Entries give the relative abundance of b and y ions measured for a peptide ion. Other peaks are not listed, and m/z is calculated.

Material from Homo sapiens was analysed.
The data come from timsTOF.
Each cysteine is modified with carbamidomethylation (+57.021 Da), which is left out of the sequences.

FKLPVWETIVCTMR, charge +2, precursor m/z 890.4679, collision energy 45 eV
276.171 : 742 b2
389.255 : 994 b3
567.238 : 503 y4
585.376 : 233 b5
666.306 : 541 y5
779.390 : 434 y6
880.438 : 742 y7
900.498 : 1000 b7
1001.545 : 522 b8
1009.481 : 208 y8
1195.560 : 610 y9
1294.628 : 63 y10
1391.681 : 478 y11
1504.765 : 358 y12

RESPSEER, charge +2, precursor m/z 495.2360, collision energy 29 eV
304.162 : 832 y2
373.183 : 402 b3
557.268 : 1000 b5
617.289 : 411 y5
686.310 : 551 b6
704.321 : 691 y6
815.353 : 570 b7
833.364 : 514 y7

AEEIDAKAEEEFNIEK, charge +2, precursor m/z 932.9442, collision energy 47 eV
276.155 : 505 y2
558.241 : 787 b5
629.278 : 320 b6
650.351 : 515 y5
757.373 : 524 b7
779.393 : 1000 y6
908.436 : 495 y7
1108.516 : 592 y9

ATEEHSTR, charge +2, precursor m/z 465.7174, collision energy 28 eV
276.167 : 407 y2
302.135 : 394 b3
363.199 : 701 y3
431.177 : 231 b4
500.258 : 1000 y4
629.300 : 281 y5
655.268 : 484 b6
758.343 : 507 y6
859.390 : 172 y7